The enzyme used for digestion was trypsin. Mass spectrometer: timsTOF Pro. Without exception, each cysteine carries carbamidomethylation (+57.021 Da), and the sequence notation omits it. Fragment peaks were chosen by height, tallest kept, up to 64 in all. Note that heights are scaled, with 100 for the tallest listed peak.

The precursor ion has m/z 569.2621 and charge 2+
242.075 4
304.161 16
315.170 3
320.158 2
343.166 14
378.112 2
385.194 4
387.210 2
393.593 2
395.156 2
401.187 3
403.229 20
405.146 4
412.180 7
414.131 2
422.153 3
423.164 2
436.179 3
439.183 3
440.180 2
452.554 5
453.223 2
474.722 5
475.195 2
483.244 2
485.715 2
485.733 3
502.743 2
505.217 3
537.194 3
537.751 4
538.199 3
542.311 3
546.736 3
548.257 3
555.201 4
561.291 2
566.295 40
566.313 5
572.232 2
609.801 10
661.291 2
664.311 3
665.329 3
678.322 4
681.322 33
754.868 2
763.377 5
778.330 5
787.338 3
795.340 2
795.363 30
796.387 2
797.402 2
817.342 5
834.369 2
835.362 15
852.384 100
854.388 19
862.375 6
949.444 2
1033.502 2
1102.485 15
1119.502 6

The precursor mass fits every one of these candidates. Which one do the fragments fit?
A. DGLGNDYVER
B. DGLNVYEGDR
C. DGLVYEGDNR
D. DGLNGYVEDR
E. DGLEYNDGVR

A

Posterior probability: 0.99
Fragment annotation: {"304.161": "y2", "343.166": "b4", "403.229": "y3", "440.180": "b5-NH3", "474.722": "y8-NH3 2+", "483.244": "y8 2+", "502.743": "y9-H2O 2+", "555.201": "b6-NH3", "566.295": "y4", "572.232": "b6", "681.322": "y5", "778.330": "y6-NH3", "795.363": "y6", "817.342": "b8-NH3", "834.369": "b8", "835.362": "y7-NH3", "852.384": "y7"}